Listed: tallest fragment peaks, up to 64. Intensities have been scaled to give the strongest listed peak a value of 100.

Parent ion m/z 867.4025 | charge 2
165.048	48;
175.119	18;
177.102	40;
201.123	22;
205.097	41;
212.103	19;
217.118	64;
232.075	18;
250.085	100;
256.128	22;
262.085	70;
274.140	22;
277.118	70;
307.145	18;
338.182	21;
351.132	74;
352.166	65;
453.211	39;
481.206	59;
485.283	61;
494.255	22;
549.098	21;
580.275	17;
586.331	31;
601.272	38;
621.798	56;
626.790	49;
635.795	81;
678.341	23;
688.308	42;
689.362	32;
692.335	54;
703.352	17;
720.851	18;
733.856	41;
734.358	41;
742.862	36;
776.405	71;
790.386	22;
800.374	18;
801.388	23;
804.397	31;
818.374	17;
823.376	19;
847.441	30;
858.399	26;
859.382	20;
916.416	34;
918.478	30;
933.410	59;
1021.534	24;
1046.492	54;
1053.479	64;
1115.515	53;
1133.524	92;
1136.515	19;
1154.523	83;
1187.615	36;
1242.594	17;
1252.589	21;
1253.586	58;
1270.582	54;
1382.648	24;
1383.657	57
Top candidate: GFFEVTHDISHLTC[+57.0215]A
Reliability: 0.99
Runners-up: nothing close
Formula: C77H112N20O24S; Calculated monoisotopic mass: 1732.7879 Da; Cleavages seen: 12 of 14; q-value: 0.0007; Neutral mass: 1732.790 Da; Residues the ladder does not order: G1-F2, C14-A15
Peak labels: {"y2": 250.085, "y3": 351.132, "y5": 601.272, "y6": 688.308, "y7": 801.388, "y8": 916.416, "y9": 1053.479, "y10": 1154.523, "y11": 1253.586, "y12": 1382.648, "b2": 205.097, "b3": 352.166, "b4": 481.206, "b5": 580.275, "b7": 818.374, "b8": 933.410, "b9": 1046.492, "b10": 1133.524, "b11": 1270.582, "b11^2+": 635.795, "b12": 1383.657, "b12^2+": 692.335, "b13^2+": 742.862, "y2-H2O": 232.075, "y10-H2O": 1136.515, "b7-H2O": 800.374, "b10-H2O": 1115.515, "b11-H2O^2+": 626.790, "b13-H2O^2+": 733.856, "a2": 177.102, "a4": 453.211, "a7": 790.386, "a11": 1242.594, "parent-H2O^2+": 858.399, "int(VT)": 201.123, "int(TC[+57.0215])": 262.085, "int(FE)": 277.118, "int(VTH)": 338.182, "b13-H2O^2+ iso1": 734.358}

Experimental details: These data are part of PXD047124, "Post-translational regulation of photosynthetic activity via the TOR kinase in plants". Organism: Nicotiana benthamiana. Recorded for this sample: material: leaf; treatment: AZD-8055 (TOR inhibitor); dose: 10 µM. The enzyme used for digestion was trypsin. Measured on Q Exactive (HCD).